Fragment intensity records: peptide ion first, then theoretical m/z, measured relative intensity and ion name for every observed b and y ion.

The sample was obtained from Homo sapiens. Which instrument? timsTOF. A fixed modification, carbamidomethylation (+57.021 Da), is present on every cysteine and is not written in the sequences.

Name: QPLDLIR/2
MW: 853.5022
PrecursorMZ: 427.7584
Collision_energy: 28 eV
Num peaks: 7
288.203 29 y2
401.287 43 y3
454.230 32 b4
516.314 100 y4
629.398 100 y5
680.398 15 b6
726.451 15 y6

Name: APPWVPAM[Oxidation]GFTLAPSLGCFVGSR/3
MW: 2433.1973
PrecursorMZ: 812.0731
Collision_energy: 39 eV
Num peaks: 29
319.172 13 y3
418.241 23 y4
452.229 6 b4
491.742 18 y9++
540.269 68 y10++
551.298 43 b5
565.309 15 y5
575.787 21 y11++
632.329 14 y12++
648.350 19 b6
719.388 17 b7
725.340 26 y6
782.361 34 y7
858.416 14 y16++
866.423 21 b8
895.445 16 y8
923.444 14 b9
942.461 17 y18++
982.477 24 y9
1070.513 10 b10
1079.530 100 y10
1133.561 11 y21++
1150.567 15 y11
1171.560 14 b11
1263.651 7 y12
1284.645 11 b12
1355.682 13 b13
1364.699 5 y13
1539.766 10 b15

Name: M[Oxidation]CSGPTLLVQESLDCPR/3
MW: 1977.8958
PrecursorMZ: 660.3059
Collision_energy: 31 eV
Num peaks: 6
272.172 49 y2
660.313 92 y5
665.345 62 y11++
764.395 32 y13++
975.464 100 b9
1103.522 85 b10

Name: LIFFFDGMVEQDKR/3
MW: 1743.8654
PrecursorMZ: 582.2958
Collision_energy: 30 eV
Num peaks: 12
303.214 67 y2
418.241 31 y3
539.253 100 y9++
546.299 48 y4
612.788 57 y10++
675.342 42 y5
686.322 67 y11++
759.856 50 y12++
774.410 59 y6
905.451 18 y7
962.472 43 y8
1077.499 45 y9

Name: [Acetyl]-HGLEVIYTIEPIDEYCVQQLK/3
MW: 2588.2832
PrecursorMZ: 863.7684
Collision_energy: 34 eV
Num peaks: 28
388.255 66 y3
469.742 57 y7++
516.314 24 y4
534.263 54 y8++
534.790 79 b9++
591.777 44 y9++
599.311 53 b10++
615.382 61 y5
647.838 40 b11++
648.319 69 y10++
696.845 59 y11++
761.366 72 y12++
761.893 36 b13++
775.413 16 y6
826.414 87 b14++
938.476 32 y7
955.488 15 b8
1037.495 100 b17++
1067.519 27 y8
1068.572 69 b9
1101.525 95 b18++
1165.554 28 b19++
1182.546 14 y9
1197.615 21 b10
1222.096 19 b20++
1295.630 36 y10
1392.683 19 y11
1521.725 32 y12

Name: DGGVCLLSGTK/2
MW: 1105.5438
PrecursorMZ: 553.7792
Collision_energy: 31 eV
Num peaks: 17
230.077 10 b3
248.160 6 y2
305.182 7 y3
329.146 16 b4
392.214 32 y4
489.176 4 b5
505.298 15 y5
602.260 17 b6
618.382 34 y6
715.344 7 b7
778.413 100 y7
802.376 5 b8
859.398 8 b9
877.481 7 y8
934.503 5 y9
960.445 3 b10
991.524 5 y10

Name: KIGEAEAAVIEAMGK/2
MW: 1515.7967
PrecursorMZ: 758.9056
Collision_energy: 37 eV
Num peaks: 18
335.175 52 y3
406.212 16 y4
428.250 69 b4
499.287 100 b5
648.339 35 y6
699.367 44 b7
747.407 59 y7
770.404 75 b8
818.444 48 y8
869.473 42 b9
889.481 38 y9
982.557 66 b10
1018.524 48 y10
1089.561 46 y11
1111.599 17 b11
1182.636 18 b12
1275.625 29 y13
1388.709 59 y14

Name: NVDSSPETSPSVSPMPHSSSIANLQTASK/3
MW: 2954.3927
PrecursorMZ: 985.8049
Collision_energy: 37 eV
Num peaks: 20
214.119 82 b2
329.146 28 b3
416.178 55 b4
503.210 64 b5
720.876 63 y14++
761.415 55 y7
830.353 28 b8
878.438 78 y17++
917.385 19 b9
971.489 88 y19++
1014.437 18 b10
1020.015 45 y20++
1063.531 28 y21++
1200.538 25 b12
1227.102 100 y24++
1270.619 74 y25++
1287.570 55 b13
1314.135 46 y26++
1371.648 65 y27++
1440.744 67 y14

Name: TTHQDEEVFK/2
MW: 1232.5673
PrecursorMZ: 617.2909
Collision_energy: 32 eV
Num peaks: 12
294.181 88 y2
340.162 42 b3
468.220 83 b4
522.292 94 y4
583.247 94 b5
651.335 100 y5
712.290 66 b6
766.362 82 y6
841.332 67 b7
894.420 70 y7
940.401 56 b8
1031.479 50 y8

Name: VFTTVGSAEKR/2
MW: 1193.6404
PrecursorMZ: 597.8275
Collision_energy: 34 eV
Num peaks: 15
247.144 20 b2
303.214 17 y2
348.192 19 b3
432.257 18 y3
449.239 19 b4
503.294 11 y4
548.308 29 b5
590.326 29 y5
605.329 19 b6
647.347 100 y6
746.416 39 y7
763.398 19 b8
847.463 44 y8
948.511 24 y9
1095.579 19 y10

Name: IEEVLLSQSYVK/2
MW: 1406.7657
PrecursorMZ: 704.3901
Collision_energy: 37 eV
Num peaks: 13
246.181 27 y2
372.177 62 b3
409.245 44 y3
471.245 46 b4
496.277 100 y4
584.329 29 b5
624.335 35 y5
711.367 48 y6
824.451 55 y7
937.535 55 y8
1036.604 45 y9
1165.646 40 y10
1294.689 40 y11

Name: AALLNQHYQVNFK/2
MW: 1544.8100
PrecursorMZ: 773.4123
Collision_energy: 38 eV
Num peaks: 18
256.166 71 b3
294.181 64 y2
369.250 77 b4
408.224 100 y3
483.293 51 b5
507.293 44 y4
611.351 39 b6
635.351 29 y5
748.410 32 b7
798.414 45 y6
911.473 29 b8
935.473 57 y7
1039.532 100 b9
1063.532 24 y8
1138.600 45 b10
1177.575 16 y9
1290.659 24 y10
1399.712 30 b12